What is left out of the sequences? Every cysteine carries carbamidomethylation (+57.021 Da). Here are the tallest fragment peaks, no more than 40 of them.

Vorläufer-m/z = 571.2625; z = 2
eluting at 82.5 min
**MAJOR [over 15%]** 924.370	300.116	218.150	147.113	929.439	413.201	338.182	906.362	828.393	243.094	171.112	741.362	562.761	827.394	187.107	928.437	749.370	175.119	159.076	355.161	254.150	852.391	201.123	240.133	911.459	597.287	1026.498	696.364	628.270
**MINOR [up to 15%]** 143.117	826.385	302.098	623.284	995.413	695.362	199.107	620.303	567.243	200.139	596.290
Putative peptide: EGDVLCLDAK plus a sodium ion in place of a proton (+21.982 Da), site not determined
Match probability: 0.90
Source protein: Succinate--CoA ligase [ADP-forming] subunit beta (sucC, Q6MGW1)
Location: 206-215
Taxon: Bdellovibrio bacteriovorus
Peak annotations: y1 (147.113); a2 (159.076); y2-H2O (200.139); y2-NH3 (201.123); y2 (218.150); b3 (302.098); y3 (355.161); y5 (628.270); y6 (741.362); b8-H2O (906.362); b8 (924.370); b9 (995.413)

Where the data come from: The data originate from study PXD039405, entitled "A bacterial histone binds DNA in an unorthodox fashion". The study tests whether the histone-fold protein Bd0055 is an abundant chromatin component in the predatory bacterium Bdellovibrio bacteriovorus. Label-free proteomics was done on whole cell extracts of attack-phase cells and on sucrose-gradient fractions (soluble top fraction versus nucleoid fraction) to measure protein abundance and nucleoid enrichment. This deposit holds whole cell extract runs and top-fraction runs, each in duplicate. The sample: organism: Bdellovibrio bacteriovorus; material: cells; extract: whole cell extract; method: Q Exactive, HCD, 120 min gradient. Digestion protease: trypsin. Method used for fragmentation: HCD.